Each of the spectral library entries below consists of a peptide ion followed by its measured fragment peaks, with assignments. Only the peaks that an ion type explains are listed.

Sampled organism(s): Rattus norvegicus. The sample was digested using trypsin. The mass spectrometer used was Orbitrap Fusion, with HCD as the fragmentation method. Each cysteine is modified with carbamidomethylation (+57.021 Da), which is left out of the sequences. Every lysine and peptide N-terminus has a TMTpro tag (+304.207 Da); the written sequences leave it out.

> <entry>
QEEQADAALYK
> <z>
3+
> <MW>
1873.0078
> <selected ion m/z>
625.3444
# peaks
136.0760 ... 29 immonium Y
159.0767 ... 8 int(AD-CO)
187.0717 ... 19 int(AD)
240.0986 ... 21 int(EQ-H2O)
241.0822 ... 17 int(EE-H2O)
258.1088 ... 27 int(EQ)
259.0930 ... 10 int(EE)
305.2149 ... 29 intact tag
315.1305 ... 20 int(QAD)
433.2739 ... 84 b1
451.3207 ... 98 y1
534.3211 ... 8 a2
562.3170 ... 100 b2
614.3848 ... 89 y2
663.3665 ... 11 a3
691.3594 ... 96 b3
727.4695 ... 25 y3
798.5063 ... 11 y4
801.4066 ... 7 b4-H2O
819.4174 ... 30 b4
1005.4827 ... 30 b6
1076.5208 ... 11 b7
1147.5554 ... 9 b8
Certainty: 99%